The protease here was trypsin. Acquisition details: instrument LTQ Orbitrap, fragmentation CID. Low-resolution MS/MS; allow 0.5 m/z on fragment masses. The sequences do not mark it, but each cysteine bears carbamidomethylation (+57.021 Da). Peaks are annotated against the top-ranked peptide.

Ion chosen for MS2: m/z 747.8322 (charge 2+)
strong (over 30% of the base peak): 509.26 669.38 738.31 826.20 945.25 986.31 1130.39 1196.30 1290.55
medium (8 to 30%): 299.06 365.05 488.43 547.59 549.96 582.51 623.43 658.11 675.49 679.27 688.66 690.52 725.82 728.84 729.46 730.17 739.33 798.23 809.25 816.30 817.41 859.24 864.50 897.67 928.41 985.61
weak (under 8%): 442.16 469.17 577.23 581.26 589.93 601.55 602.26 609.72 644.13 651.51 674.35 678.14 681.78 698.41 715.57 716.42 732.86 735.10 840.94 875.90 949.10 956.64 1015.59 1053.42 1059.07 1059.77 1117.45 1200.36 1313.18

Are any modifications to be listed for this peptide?
None to report.

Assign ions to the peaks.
[(365.05, "y2"), (549.96, "y4"), (679.27, "y5"), (826.20, "y6"), (986.31, "y7"), (1196.30, "y9"), (299.06, "b3"), (509.26, "b5"), (669.38, "b6"), (816.30, "b7"), (945.25, "b8"), (1130.39, "b10"), (1290.55, "b11"), (809.25, "y6-NH3"), (798.23, "b7-H2O"), (928.41, "b8-NH3"), (817.41, "b7 13C")]

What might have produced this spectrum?
GIQPICFENACW (prob. 0.99)

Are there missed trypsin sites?
None present.

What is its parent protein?
GGGtGRT protein (LNN31_02270, A0ABY6HFH2, Acetobacterium wieringae), residues 46 to 57; number of other genes with the same peptide: 2.

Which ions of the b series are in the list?
b3, b5, b6, b7, b8, b10 and b11.

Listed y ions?
y2, y4, y5, y6, y7 and y9.